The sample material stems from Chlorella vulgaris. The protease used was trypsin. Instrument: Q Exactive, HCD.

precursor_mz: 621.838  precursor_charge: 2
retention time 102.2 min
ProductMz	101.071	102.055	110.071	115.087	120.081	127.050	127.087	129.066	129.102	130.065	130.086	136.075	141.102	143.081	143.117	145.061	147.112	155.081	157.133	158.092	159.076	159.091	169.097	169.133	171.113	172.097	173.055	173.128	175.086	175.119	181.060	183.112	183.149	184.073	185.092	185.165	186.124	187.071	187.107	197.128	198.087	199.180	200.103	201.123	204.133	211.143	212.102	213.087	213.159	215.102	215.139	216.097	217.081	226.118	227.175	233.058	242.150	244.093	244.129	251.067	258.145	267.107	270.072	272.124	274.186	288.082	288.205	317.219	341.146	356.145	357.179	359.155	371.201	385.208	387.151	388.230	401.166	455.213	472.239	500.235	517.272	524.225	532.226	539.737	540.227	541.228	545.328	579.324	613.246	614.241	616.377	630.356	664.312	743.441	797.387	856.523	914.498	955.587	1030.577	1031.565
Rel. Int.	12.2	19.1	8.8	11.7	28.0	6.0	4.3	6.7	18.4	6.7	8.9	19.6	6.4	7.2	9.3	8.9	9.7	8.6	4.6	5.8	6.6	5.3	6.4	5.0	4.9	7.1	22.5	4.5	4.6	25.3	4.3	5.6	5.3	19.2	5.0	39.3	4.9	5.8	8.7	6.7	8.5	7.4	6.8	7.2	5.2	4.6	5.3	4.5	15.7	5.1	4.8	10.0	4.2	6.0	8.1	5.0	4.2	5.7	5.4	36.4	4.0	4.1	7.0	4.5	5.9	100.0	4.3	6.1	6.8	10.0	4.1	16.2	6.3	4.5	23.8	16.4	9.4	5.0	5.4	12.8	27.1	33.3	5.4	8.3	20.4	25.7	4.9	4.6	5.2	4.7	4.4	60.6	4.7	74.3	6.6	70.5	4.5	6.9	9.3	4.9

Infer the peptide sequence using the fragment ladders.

The neutral mass calculated from the precursor m/z 621.838 and charge 2+ is 1241.661 Da.

y series (read from the C-terminus; start 19.018, water plus a proton):
y1 175.119: +156.101 = R
y2 274.186: +99.067 = V
y3 388.230: +114.044 = N
y4 517.272: +129.042 = E
y5 630.356: +113.084 = L/I
y6 743.441: +113.085 = L/I
y7 856.523: +113.082 = L/I
y8 955.587: +99.064 = V
Delta (MH+ - last y): 287.08 = a gap, left open

b fragments, read from the N-terminus, starting with one proton (1.007):
b2 173.055: +172.048 = possibly D + G
b3 288.082: +115.027 = D
b4 387.151: +99.069 = V
b5 500.235: +113.084 = L/I

So far the sequence reads [172.048]DVLLLENVR, with masses in place of the unread parts. Any L could be I.

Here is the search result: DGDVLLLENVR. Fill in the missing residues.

DG accounts for the 172.048 gap (calc. 172.048).
The peptide's calculated mass is 1241.662 Da.

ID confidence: 0.99
Peak identities: 102.055 -> immonium E | 145.061 -> a2 | 158.092 -> y1-NH3 | 173.055 -> b2 | 175.119 -> y1 | 270.072 -> b3-H2O | 272.124 -> internal-GDV | 274.186 -> y2 | 288.082 -> b3 | 357.179 -> internal-LEN | 359.155 -> a4 | 371.201 -> y3-NH3 | 385.208 -> internal-GDVL | 387.151 -> b4 | 388.230 -> y3 | 472.239 -> a5 | 500.235 -> b5 | 517.272 -> y4 | 630.356 -> y5 | 743.441 -> y6 | 856.523 -> y7 | 955.587 -> y8